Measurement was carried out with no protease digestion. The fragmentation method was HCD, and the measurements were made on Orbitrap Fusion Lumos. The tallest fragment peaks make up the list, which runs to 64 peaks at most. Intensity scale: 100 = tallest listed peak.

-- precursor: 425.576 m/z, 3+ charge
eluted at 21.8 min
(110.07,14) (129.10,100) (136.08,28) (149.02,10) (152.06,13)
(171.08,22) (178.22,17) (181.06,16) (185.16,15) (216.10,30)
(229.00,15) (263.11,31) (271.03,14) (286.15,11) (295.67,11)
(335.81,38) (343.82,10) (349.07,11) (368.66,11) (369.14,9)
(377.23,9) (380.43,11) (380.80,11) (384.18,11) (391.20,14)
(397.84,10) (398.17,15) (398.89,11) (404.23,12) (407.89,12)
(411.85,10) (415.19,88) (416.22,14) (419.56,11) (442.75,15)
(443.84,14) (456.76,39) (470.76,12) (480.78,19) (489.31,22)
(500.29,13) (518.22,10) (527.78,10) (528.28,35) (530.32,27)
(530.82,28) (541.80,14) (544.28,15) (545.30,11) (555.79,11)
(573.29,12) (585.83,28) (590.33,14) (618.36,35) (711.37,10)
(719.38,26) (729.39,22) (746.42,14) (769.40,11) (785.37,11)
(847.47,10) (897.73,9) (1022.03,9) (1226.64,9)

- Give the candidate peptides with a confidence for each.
  SQVLKEAKKPM[+15.9949] [confident]

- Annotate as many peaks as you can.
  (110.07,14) [unknown] (129.10,100) [unknown] (136.08,28) [unknown] (149.02,10) [unknown] (152.06,13) [unknown]
(171.08,22) [unknown] (178.22,17) [unknown] (181.06,16) [unknown] (185.16,15) [unknown] (216.10,30) [b2]
(229.00,15) [unknown] (263.11,31) [y2] (271.03,14) [unknown] (286.15,11) [unknown] (295.67,11) [y5^2]
(335.81,38) [unknown] (343.82,10) [unknown] (349.07,11) [unknown] (368.66,11) [unknown] (369.14,9) [unknown]
(377.23,9) [unknown] (380.43,11) [unknown] (380.80,11) [unknown] (384.18,11) [unknown] (391.20,14) [y3]
(397.84,10) [unknown] (398.17,15) [unknown] (398.89,11) [unknown] (404.23,12) [unknown] (407.89,12) [unknown]
(411.85,10) [unknown] (415.19,88) [unknown] (416.22,14) [unknown] (419.56,11) [unknown] (442.75,15) [unknown]
(443.84,14) [unknown] (456.76,39) [unknown] (470.76,12) [unknown] (480.78,19) [y8^2] (489.31,22) [unknown]
(500.29,13) [unknown] (518.22,10) [unknown] (527.78,10) [unknown] (528.28,35) [unknown] (530.32,27) [y9^2]
(530.82,28) [y9^2 M+1] (541.80,14) [unknown] (544.28,15) [unknown] (545.30,11) [unknown] (555.79,11) [unknown]
(573.29,12) [unknown] (585.83,28) [y10-NH3^2] (590.33,14) [y5] (618.36,35) [unknown] (711.37,10) [unknown]
(719.38,26) [y6] (729.39,22) [unknown] (746.42,14) [unknown] (769.40,11) [unknown] (785.37,11) [unknown]
(847.47,10) [y7] (897.73,9) [unknown] (1022.03,9) [unknown] (1226.64,9) [unknown]

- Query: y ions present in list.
  y2, y3, y5, y6, y7, y8 and y9.